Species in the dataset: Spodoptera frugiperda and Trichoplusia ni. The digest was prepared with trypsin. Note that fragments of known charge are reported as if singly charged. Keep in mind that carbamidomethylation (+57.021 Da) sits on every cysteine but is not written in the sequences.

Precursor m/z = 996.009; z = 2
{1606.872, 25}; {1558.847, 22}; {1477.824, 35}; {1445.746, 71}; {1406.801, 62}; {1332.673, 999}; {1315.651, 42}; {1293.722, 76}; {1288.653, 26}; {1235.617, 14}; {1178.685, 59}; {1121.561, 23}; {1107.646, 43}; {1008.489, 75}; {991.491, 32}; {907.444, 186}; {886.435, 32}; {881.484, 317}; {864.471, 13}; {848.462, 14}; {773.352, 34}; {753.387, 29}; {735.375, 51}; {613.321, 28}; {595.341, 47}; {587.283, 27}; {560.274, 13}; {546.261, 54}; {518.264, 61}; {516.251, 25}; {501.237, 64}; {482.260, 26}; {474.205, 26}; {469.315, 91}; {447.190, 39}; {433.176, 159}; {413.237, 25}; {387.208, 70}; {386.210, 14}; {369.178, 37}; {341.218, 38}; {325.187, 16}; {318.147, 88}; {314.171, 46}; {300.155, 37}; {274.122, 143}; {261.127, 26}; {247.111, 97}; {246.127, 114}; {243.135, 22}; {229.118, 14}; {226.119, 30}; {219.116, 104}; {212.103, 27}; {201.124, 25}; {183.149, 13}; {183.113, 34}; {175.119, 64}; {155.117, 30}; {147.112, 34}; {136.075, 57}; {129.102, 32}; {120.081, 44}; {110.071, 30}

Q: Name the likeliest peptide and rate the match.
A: M(+15.99)VADLLPNLTPVACAYAR (confidence 99%)

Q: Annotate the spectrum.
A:
* 136.075 = imm(Y)
* 175.119 = y_1
* 183.113 = b_2-CH4SO
* 201.124 = int(DL-CO)
* 212.103 = int(PN)
* 219.116 = a_2
* 229.118 = int(DL)
* 247.111 = b_2
* 300.155 = int(ADL)
* 318.147 = b_3
* 325.187 = int(LPN)
* 369.178 = b_4-CH4SO
* 413.237 = int(ADLL)
* 433.176 = b_4
* 482.260 = b_5-CH4SO
* 518.264 = a_5
* 546.261 = b_5
* 595.341 = b_6-CH4SO
* 907.444 = y_8
* 1008.489 = y_9
* 1121.561 = y_10
* 1235.617 = y_11
* 1315.651 = y_12-NH3
* 1332.673 = y_12
* 1445.746 = y_13
* 1558.847 = y_14

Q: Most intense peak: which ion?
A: At m/z 1332.673 the ion is y_12, which denotes the last 12 residues (PNLTPVACAYAR), charge 1+.

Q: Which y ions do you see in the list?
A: y1, y8, y9, y10, y11, y12, y13 and y14.